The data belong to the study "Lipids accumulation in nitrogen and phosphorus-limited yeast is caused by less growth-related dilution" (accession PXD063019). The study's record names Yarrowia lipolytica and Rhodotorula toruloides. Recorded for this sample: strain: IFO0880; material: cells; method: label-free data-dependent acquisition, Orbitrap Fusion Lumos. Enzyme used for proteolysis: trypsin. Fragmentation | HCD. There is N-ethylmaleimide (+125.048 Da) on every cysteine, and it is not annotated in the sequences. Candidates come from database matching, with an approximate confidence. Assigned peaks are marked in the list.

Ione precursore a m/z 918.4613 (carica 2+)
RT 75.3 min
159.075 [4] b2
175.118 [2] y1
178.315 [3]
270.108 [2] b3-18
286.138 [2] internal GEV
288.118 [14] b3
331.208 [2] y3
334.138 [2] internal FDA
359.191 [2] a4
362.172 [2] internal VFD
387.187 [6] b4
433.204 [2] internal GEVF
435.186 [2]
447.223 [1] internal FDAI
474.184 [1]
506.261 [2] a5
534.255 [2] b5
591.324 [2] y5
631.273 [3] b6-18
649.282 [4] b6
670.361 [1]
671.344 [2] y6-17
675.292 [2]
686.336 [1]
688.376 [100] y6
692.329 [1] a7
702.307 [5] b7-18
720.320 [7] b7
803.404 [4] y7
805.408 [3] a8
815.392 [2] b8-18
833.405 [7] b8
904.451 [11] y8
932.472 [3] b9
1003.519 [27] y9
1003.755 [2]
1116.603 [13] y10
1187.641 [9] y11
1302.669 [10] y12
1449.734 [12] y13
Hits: {"TGEVFDAIVTDPPYGVR": "99%"}
Modified residues: none; Molecular formula: C83H126N20O27; Precursor error: -1.1 ppm; Share of listed intensity explained: 96%; Bond coverage: 13 of 16; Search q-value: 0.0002; Measured neutral mass: 1834.908 Da